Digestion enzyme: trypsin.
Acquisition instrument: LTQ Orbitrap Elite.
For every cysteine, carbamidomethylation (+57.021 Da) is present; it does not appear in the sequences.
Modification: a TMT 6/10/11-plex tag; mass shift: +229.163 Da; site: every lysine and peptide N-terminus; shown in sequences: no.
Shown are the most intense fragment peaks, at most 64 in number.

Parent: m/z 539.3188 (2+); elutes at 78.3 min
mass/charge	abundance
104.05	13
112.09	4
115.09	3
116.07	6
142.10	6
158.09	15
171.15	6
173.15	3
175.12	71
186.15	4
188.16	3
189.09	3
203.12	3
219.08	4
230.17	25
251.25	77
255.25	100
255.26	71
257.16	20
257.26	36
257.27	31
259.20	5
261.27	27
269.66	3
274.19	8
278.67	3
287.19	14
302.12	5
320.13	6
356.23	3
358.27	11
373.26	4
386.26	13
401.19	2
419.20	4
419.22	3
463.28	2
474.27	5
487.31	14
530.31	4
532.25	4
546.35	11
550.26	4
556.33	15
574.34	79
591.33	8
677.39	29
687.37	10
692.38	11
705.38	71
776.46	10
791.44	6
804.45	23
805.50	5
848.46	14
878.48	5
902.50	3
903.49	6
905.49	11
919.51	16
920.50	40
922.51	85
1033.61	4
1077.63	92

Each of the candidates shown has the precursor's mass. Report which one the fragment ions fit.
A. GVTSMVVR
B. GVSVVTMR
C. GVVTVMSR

A, that is, GVTSMVVR.

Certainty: 99%
Assigned peaks: 1077.63 precursor, 574.34 b4, 175.12 y1, 705.38 b5, 677.39 a5, 230.17 tag ion, 804.45 b6, 257.16 y2-17, 556.33 b4-18, 158.09 y1-17, 287.19 b1, 487.31 b3, 104.05 imm(M), 386.26 b2, 358.27 a2, 546.35 a4, 692.38 y6, 776.46 a6, 687.37 b5-18, 591.33 y5, 274.19 y2, 320.13 internal TSM, 791.44 y7, 302.12 internal TSM-18, 259.20 a1, 530.31 precursor-18^2+, 373.26 y3, 419.20 internal VTSM, 112.09 imm(R-17), 356.23 y3-17